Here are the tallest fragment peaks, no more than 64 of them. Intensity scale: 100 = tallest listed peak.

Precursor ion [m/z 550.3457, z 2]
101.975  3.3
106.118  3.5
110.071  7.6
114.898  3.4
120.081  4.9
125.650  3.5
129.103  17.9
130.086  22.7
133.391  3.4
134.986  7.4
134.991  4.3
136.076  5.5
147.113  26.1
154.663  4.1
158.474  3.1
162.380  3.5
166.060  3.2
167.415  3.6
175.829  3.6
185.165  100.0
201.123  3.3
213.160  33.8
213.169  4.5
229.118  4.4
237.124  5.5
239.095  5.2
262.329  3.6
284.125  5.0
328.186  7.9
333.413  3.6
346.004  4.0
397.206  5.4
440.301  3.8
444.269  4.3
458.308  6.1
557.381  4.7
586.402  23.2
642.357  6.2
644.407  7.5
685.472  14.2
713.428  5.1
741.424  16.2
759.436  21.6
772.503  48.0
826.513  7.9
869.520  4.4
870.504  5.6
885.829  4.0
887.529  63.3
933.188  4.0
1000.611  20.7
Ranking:
* VLDSVARIVK: 0.99
Modified residues: none | Formula: C49H90N14O14 | Matched intensity: 72% | Cleavages seen: 7 of 9 | From protein: CDGSH iron-sulfur domain-containing protein 2 (Cisd2, Q9CQB5) | Position in protein: 2-11 | Measured neutral mass: 1098.677 Da | Order not fixed by the main ion series: A6-R7, I8-V9
Fragment matches:
| m/z | ion |
|---|---|
| 147.113 | y1 |
| 586.402 | y5 |
| 685.472 | y6 |
| 772.503 | y7 |
| 887.529 | y8 |
| 444.269 | y8++ |
| 1000.611 | y9 |
| 213.160 | b2 |
| 328.186 | b3 |
| 741.424 | b7 |
| 129.103 | y1-H2O |
| 130.086 | y1-NH3 |
| 869.520 | y8-H2O |
| 870.504 | y8-NH3 |
| 397.206 | b4-H2O |
| 185.165 | a2 |
| 713.428 | a7 |
| 201.123 | LD-CO internal |
| 229.118 | LD internal |

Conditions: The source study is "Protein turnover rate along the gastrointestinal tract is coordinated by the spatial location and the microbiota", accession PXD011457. Material from Mus musculus was analysed. Recorded for this sample: fraction: SAX fraction pH 11. The protease here was trypsin. Fragmentation was done with HCD.